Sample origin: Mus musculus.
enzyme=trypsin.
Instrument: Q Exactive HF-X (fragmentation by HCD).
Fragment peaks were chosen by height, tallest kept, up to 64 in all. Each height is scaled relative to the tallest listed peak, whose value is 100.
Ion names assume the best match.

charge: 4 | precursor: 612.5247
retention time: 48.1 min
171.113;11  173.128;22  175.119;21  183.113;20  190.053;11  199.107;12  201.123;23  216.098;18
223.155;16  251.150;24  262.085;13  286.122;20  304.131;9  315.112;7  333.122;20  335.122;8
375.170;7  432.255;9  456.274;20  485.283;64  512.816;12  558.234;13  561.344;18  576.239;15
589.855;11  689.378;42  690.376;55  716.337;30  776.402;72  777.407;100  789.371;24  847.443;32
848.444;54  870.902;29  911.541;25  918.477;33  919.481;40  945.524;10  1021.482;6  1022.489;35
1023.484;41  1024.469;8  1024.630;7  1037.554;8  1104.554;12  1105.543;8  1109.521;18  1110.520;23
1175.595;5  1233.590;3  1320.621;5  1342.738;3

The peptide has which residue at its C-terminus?
K = lysine.

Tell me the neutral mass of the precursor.
The expression (m/z − 1.00728) × 4 evaluates to 2446.070 Da.

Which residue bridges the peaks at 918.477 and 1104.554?
A difference of 186.077 is observed; it matches tryptophan (W), residue mass 186.079.

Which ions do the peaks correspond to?
216.098 b2, 432.255 y3, 558.234 b5-H2O, 576.239 b5, 716.337 y11-NH3(2+), 789.371 y12(2+), 870.902 y13(2+), 918.477 y7, 1104.554 y8, 1233.590 y9, 1320.621 y10

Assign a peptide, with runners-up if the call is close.
1. TNMQTMYEQSEWGWKDREK 0.99